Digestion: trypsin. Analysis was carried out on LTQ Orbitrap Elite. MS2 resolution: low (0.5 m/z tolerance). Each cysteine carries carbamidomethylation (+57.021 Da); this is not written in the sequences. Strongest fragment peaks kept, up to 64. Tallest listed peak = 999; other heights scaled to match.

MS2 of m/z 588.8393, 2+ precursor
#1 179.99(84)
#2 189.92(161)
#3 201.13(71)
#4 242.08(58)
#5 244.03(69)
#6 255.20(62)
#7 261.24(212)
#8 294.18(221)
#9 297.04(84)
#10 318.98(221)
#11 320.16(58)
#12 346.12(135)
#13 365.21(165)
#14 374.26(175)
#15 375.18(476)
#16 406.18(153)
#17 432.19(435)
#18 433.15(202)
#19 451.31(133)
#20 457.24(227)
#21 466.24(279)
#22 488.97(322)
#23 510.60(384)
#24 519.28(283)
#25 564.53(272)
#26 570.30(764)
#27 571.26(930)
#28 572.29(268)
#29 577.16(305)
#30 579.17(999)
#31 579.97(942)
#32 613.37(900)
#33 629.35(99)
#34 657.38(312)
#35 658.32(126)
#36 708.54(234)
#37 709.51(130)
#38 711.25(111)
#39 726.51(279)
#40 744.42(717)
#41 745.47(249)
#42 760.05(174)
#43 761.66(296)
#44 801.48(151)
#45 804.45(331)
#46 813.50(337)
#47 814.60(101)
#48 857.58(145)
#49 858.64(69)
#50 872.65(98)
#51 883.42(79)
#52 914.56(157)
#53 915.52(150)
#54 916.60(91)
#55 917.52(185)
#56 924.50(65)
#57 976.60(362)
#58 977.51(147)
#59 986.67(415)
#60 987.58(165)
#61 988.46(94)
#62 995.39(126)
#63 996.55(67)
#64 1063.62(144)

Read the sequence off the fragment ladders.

The precursor's neutral mass is 1175.664 Da, given m/z 588.8393 and charge 2+.

y series, C-terminal residue first, counted from water plus a proton (19.018):
y2 294.18: +275.16 = a gap that could be C(+57.02) + D, or F + K/Q, or K/Q + M(+15.99)
y3 365.21: +71.03 = A
y4 466.24: +101.03 = T
y5 613.37: +147.13 = F
y6 726.51: +113.14 = L/I
y7 813.50: +86.99 = S
y8 976.60: +163.10 = Y
y9 1063.62: +87.02 = S
Final y -> MH+: 113.05 = L/I

The b ions, taken from the N-terminus, build up from a proton (1.007):
b2 201.13: +200.12 = a gap that could be A + E, or L/I + S, or T + V
b4 451.31: +250.18 = a gap that could be H + L/I, or S + Y
b6 711.25: +259.94 = a gap that could be E + M, or F + L/I, or L/I + M(+15.99), or P + Y
b8 883.42: +172.17 = a gap that could be A + T, or D + G
b9 996.55: +113.13 = L/I
Whole peptide (MH+, less water) minus the last b ion: 162.11 = unidentified residues

Combined: LSYSLFTAL{162.11}. These steps give only the mass of each gap. L = Leu or Ile.

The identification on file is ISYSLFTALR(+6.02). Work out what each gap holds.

162.11: R(+6.02), 162.121 by calculation
Peptide mass: 1175.665 Da (calculated).

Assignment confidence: 99%
Interpreted peaks: 613.37 [y5], 976.60 [y8], 813.50 [y7], 488.97 [y8 2+], 466.24 [y4], 726.51 [y6], 294.18 [y2], 365.21 [y3], 977.51 [y8 13C], 1063.62 [y9], 346.12 [b3-H2O], 451.31 [b4], 711.25 [b6], 814.60 [y7 13C], 883.42 [b8], 201.13 [b2], 996.55 [b9]